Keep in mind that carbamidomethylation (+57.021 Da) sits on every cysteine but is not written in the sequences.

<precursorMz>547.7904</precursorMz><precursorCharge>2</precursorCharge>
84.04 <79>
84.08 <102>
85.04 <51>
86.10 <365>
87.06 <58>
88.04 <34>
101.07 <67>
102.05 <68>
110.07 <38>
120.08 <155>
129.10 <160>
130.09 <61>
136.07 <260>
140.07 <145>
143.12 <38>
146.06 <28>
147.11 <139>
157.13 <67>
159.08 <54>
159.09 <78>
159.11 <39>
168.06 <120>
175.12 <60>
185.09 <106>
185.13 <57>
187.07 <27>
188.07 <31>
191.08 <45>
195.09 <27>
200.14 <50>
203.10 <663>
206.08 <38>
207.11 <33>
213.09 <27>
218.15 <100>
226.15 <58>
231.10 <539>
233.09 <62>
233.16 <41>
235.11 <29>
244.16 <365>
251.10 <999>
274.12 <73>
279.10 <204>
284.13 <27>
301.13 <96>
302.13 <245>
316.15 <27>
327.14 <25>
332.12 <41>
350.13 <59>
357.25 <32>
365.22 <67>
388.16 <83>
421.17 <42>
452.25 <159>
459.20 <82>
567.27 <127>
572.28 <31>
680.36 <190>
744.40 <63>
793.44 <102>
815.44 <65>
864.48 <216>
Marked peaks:
84.04: E-18 immonium
84.08: K-17 immonium
86.10: L/I immonium
88.04: D immonium
102.05: E immonium
120.08: F immonium
129.10: y1-18
130.09: y1-17
147.11: y1
157.13: internal AL-28
185.13: internal AL
200.14: y2-18
203.10: a2
207.11: internal SF-28
213.09: b2-18
218.15: y2
231.10: b2
235.11: internal SF
284.13: b3-18
302.13: b3
316.15: internal LDS
365.22: y3
421.17: internal DSFA
452.25: y4
567.27: y5
680.36: y6
793.44: y7
864.48: y8
Leading candidate: TEALLDSFAK (99%)
Modifications: none
Calculated monoisotopic mass: 1093.5655 Da
Share of listed intensity explained: 52%
Cleavages seen: 8 of 9
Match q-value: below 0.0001
From protein: Uncharacterized protein (PTTT1_LOCUS32942, A0A8J9T9E1)
Species: Phaeodactylum tricornutum
Observed mass: 1093.566 Da
Looks chimeric with: DYASWNIPK, charge 2, m/z 547.27; its peaks: y2 244.16, b2 279.10, b3 350.13, y3 357.25, y6 744.40, y7 815.44

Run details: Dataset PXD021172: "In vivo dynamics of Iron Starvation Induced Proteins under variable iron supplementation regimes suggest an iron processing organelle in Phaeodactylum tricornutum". Sampled organism(s): Phaeodactylum tricornutum. Recorded for this sample: material: cells. Digestion enzyme: trypsin. The peptides were measured on Q Exactive Plus.